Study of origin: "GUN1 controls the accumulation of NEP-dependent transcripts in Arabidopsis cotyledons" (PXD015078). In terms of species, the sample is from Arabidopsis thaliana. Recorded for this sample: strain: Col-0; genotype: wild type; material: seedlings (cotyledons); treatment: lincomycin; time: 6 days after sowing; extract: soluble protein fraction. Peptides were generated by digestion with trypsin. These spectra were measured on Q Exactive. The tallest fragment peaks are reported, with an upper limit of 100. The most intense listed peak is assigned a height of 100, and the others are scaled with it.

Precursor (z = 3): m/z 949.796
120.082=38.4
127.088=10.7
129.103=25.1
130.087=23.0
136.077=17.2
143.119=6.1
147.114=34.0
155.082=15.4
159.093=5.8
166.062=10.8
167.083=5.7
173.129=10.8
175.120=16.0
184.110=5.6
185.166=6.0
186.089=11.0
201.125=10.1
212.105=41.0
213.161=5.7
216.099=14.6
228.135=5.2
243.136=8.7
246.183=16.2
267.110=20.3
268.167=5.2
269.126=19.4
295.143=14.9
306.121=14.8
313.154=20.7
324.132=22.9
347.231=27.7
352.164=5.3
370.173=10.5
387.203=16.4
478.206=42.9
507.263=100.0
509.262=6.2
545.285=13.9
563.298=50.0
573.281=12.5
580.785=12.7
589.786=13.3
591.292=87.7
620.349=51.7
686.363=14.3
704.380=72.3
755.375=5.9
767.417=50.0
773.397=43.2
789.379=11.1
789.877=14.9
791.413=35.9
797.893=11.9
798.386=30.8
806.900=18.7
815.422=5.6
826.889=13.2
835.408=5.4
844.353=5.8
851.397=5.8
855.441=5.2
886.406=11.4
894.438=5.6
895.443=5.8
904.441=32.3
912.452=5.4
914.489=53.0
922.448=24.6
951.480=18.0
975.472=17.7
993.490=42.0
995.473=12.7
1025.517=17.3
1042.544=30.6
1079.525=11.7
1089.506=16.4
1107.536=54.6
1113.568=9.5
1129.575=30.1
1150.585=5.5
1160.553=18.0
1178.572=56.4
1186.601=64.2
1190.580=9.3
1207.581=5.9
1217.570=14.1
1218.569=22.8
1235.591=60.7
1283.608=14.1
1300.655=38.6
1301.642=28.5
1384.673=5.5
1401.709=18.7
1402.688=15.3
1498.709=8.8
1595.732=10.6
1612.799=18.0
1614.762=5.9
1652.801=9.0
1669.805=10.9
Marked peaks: 147.114 -> y_1 +K | 246.183 -> y_2 +V | 347.231 -> y_3 +T | 507.263 -> y_4 +C(cam) | 620.349 -> y_5 +I | 767.417 -> y_6 +F | 914.489 -> y_7 +F | 1042.544 -> y_8 +Q | 1129.575 -> y_9 +S | 1186.601 -> y_10 +G | 1300.655 -> y_11 +N | 1401.709 -> y_12 +T | 1612.799 -> y_14 +PN | 806.900 -> y_14++ | 1669.805 -> y_15 +G | 835.408 -> y_15++ | 166.062 -> b_1 +(fo)-H | 267.110 -> b_2 +T | 324.132 -> b_3 +G | 478.206 -> b_5 +PG | 591.292 -> b_6 +I | 704.380 -> b_7 +L | 791.413 -> b_8 +S | 922.448 -> b_9 +M | 993.490 -> b_10 +A | 1107.536 -> b_11 +N | 1178.572 -> b_12 +A | 589.786 -> b_12++ | 1235.591 -> b_13 +G | 129.103 -> y_1-H2O | 130.087 -> y_1-NH3 | 1025.517 -> y_8-NH3 | 1283.608 -> y_11-NH3 | 1384.673 -> y_12-NH3 | 1498.709 -> y_13-NH3 | 797.893 -> y_14-H2O++ | 798.386 -> y_14-NH3++ | 1652.801 -> y_15-NH3 | 826.889 -> y_15-NH3++ | 306.121 -> b_3-H2O | 573.281 -> b_6-H2O | 686.363 -> b_7-H2O | 773.397 -> b_8-H2O | 387.203 -> b_8-H2O++ | 904.441 -> b_9-H2O | 975.472 -> b_10-H2O | 1160.553 -> b_12-H2O | 580.785 -> b_12-H2O++ | 1217.570 -> b_13-H2O | 1218.569 -> b_13-NH3 | 851.397 -> b_18-NH3++ | 563.298 -> a_6 | 127.088 -> int. GP-CO | 155.082 -> int. GP | 173.129 -> int. LS-CO | 184.110 -> int. PN-CO | 186.089 -> int. AN | 201.125 -> int. LS | 212.105 -> int. PN | 216.099 -> int. NT | 268.167 -> int. PGI | 269.126 -> int. GPN | 295.143 -> int. PNT-H2O | 313.154 -> int. PNT | 370.173 -> int. GPNT | 120.082 -> imm F
Assignment: (fo)-HTGPGILSMANAGPNTNGSQFFIC(cam)TVK [65%]; else HT(fo)GPGILSMANAGPNTNGSQFFIC(cam)TVK [20%]; else none of these [15%]
Too few site-determining ions to place the modification firmly.